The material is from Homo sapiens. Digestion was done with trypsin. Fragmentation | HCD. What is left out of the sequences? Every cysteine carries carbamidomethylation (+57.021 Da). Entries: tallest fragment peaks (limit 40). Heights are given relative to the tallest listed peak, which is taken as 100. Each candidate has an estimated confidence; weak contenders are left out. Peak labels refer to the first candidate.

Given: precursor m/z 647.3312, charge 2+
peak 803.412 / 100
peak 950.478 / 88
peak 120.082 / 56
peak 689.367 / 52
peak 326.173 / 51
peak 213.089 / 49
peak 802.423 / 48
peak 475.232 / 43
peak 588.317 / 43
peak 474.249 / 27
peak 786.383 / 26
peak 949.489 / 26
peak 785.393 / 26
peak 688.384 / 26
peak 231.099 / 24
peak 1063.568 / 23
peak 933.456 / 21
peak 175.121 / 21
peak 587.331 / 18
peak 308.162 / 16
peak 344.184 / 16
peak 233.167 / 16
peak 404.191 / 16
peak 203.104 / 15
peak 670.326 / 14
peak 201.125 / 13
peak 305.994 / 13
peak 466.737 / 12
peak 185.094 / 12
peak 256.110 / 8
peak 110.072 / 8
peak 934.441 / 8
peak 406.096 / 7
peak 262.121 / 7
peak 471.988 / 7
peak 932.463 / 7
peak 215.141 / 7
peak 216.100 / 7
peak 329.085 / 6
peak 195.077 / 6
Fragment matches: 175.121 = y1 | 404.191 = y3 | 475.232 = y4 | 588.317 = y5 | 689.367 = y6 | 803.412 = y7 | 950.478 = y8 | 1063.568 = y9 | 231.099 = b2 | 344.184 = b3 | 785.393 = y7-H2O | 786.383 = y7-NH3 | 932.463 = y8-H2O | 933.456 = y8-NH3 | 466.737 = y8-H2O^2+ | 213.089 = b2-H2O | 326.173 = b3-H2O | 203.104 = a2 | 215.141 = internal TL | 216.100 = internal NT | 262.121 = internal FN | 120.082 = imm F
Assignment: ETLFNTLANN[Deamidated]R (confidence 0.85); alternatively ETLFNTLAN[Deamidated]NR (confidence 0.15)
Mods: deamidation on N10
Calculated monoisotopic mass: 1292.6361 Da
Mass error: +9.1 ppm
Source protein: Nuclear pore complex protein Nup214 (NUP214, P35658)
Protein's organism: Homo sapiens
Measured neutral mass: 1292.648 Da
Order not fixed by the main ion series: E1-T2, N9-N10